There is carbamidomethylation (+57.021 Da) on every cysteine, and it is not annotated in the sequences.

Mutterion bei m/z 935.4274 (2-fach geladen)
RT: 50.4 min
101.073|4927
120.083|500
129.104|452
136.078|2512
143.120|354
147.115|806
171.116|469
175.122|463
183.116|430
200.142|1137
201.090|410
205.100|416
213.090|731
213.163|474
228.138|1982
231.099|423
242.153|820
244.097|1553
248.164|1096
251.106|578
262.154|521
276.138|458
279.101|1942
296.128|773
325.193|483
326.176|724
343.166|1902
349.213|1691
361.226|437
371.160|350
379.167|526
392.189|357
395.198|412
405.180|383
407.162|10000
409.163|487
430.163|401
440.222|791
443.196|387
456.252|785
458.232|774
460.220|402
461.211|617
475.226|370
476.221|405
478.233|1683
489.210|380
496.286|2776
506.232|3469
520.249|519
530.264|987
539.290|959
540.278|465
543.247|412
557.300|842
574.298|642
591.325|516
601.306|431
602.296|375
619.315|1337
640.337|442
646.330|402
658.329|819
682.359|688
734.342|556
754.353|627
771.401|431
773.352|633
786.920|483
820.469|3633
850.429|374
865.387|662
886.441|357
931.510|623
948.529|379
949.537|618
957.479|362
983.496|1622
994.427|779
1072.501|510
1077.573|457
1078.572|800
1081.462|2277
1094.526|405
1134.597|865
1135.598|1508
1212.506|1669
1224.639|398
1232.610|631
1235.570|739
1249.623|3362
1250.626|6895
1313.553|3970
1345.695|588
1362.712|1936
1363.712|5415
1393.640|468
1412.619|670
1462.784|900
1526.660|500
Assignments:
  175.122 y(1)
  262.154 y(2)
  361.226 y(3)
  619.315 y(5)
  734.342 y(6)
  865.387 y(7)
  994.427 y(8)
  1081.462 y(9)
  1212.506 y(10)
  1313.553 y(11)
  1412.619 y(12)
  1526.660 y(13)
  231.099 b(2)
  458.232 b(4)
  557.300 b(5)
  601.306 y(5)-H2O
  602.296 y(5)-NH3
  489.210 y(8)-NH3 2+
  213.090 b(2)-H2O
  326.176 b(3)-H2O
  440.222 b(4)-H2O
  539.290 b(5)-H2O
  540.278 b(5)-NH3
  640.337 b(6)-H2O
Putative peptide: ETLNVTMSEMDEEVSR
Confidence in the match: 99%
PTMs: none; Theoretical neutral mass: 1868.8132 Da; Error: +14.5 ppm; Explained intensity: 19%; Protein match: Chromosome partition protein Smc (smc, A0A2X0QQ28); Neutral mass: 1868.840 Da; Order not shown by the fragments: E1-T2

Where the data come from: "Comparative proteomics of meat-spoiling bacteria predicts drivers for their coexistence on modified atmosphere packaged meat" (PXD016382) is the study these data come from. Recorded for this sample: material: bacterial cells; medium: meat simulation medium; time: exponential growth phase. The digestion used trypsin. The mass spectrometer used was Q Exactive HF-X, with HCD as the fragmentation method.